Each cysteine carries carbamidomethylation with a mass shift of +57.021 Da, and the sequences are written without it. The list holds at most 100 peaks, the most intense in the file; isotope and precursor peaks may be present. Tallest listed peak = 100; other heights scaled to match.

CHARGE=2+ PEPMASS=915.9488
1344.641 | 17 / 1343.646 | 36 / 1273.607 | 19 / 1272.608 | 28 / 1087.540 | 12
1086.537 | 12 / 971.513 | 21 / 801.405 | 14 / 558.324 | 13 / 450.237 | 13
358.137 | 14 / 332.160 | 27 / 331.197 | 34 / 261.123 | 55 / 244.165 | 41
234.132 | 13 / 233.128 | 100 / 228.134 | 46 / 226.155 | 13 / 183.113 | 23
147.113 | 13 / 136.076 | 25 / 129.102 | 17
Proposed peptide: LNPYAGEDGLQDNLSPK
Certainty: 0.99
Not ruled out: none in contention
Molecular formula: C79H123N21O29; Share of listed intensity explained: 94%; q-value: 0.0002; Taxon: Equus caballus; Measured neutral mass: 1829.883 Da
Assignments:
  147.113 y1
  244.165 y2
  331.197 y3
  558.324 y5
  801.405 y7
  971.513 y9
  1086.537 y10
  1272.608 y12
  1343.646 y13
  228.134 b2
  129.102 y1-18
  226.155 y2-18
  233.128 int(PY-28)
  261.123 int(PY)
  332.160 int(PYA)
  358.137 int(QDN)
  136.076 immonium Y
  234.132 int(PY-28) 13C
  1087.540 y10 13C
  1273.607 y12 13C
  1344.641 y13 13C

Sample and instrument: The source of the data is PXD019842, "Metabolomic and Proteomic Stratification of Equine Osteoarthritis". The sample analysed here came from Equus caballus. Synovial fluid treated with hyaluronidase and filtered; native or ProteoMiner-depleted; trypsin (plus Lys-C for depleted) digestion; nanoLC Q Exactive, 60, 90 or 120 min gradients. Experimental condition: material: synovial fluid; extract: ProteoMiner depleted. The protein sample was treated with trypsin for digestion. The measurements were made on Q Exactive.